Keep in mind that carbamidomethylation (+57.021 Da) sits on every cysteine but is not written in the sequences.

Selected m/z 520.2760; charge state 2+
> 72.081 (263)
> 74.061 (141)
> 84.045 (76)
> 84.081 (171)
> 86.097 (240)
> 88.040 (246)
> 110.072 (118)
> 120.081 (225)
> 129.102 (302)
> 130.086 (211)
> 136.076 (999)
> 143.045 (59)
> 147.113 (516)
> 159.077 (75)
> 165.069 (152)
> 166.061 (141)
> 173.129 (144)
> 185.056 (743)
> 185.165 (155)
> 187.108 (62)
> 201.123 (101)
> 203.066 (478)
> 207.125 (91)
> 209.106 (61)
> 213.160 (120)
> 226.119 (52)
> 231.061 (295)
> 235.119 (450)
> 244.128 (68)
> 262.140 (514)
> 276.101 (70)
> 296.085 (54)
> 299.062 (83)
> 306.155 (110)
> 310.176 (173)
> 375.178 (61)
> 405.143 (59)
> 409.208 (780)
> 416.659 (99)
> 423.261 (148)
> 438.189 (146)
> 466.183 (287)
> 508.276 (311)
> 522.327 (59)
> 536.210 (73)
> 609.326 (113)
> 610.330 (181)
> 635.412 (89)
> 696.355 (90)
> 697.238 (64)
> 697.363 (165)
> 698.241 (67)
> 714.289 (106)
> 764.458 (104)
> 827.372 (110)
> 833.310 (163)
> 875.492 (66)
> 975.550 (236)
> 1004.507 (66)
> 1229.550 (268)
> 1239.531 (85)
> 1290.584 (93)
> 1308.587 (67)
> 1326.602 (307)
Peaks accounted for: {"y1 +K": 147.113, "y2 +Y": 310.176, "y3 +L": 423.261, "y4 +V": 522.327, "y5 +L": 635.412, "y6 +E": 764.458, "b2 +M[+15.9949]Q": 276.101, "b3 +E": 405.143, "y1-H2O": 129.102, "y1-NH3": 130.086, "y7-NH3": 875.492, "imm(V)": 72.081, "imm(E-H2O)": 84.045, "imm(K-NH3)": 84.081, "imm(L/I)": 86.097, "imm(Y)": 136.076}
Proposed sequence: M[+15.9949]QELVLYK
Conf.: 0.99
Lower-ranked matches: nothing close
Modified residues: oxidation on M1; Formula: C47H78N10O14S; Monoisotopic mass: 1038.5420 Da; Mass error: -4.3 ppm; Share of listed intensity explained: 29%; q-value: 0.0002; Stretches of unproven order: M1-Q2

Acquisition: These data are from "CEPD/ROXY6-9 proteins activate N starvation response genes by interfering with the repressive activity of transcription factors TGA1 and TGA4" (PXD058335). The sample was taken from Arabidopsis thaliana. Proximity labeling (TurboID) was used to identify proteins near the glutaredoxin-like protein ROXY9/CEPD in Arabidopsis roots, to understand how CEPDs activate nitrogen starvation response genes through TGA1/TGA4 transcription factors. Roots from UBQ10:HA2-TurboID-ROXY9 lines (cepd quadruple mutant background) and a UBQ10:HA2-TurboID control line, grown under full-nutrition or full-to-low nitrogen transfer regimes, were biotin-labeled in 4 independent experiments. Digestion: trypsin. For these measurements the instrument was Q Exactive HF. Where isotope peaks gave a fragment's charge, it was converted to its singly charged m/z.